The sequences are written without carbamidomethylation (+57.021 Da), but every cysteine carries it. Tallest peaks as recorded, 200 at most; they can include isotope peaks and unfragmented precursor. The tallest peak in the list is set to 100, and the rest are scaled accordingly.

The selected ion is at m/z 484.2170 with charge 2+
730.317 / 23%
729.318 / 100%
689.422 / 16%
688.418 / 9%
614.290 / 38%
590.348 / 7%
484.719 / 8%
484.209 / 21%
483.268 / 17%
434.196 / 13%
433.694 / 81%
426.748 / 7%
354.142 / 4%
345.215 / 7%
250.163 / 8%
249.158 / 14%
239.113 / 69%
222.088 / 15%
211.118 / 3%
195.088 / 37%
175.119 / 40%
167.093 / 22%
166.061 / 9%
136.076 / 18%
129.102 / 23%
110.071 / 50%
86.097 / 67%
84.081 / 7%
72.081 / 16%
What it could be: {"THDFYER": 0.98}
Mods: none
Error: -0.1 ppm
Matched intensity: 59%
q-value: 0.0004
Taxon: Pseudomonas putida
Observed mass: 966.419 Da
Annotation: 110.071 Imm-H, 136.076 Imm-Y, 175.119 y1, 211.118 a2, 239.113 b2, 354.142 b3, 433.694 y6 2+, 434.196 y6 2+ 13C, 614.290 y4, 729.318 y5, 730.317 y5 13C

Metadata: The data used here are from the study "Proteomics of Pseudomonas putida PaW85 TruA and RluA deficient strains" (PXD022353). The biological material was derived from Pseudomonas putida KT2440. Experimental condition: strain: PaW85 (KT2440 isogenic); material: whole cells; genotype: truA deletion; medium: M9 glucose + casamino acids; time: mid-log phase. Proteolytic enzyme: trypsin. The spectra were recorded on LTQ Orbitrap XL.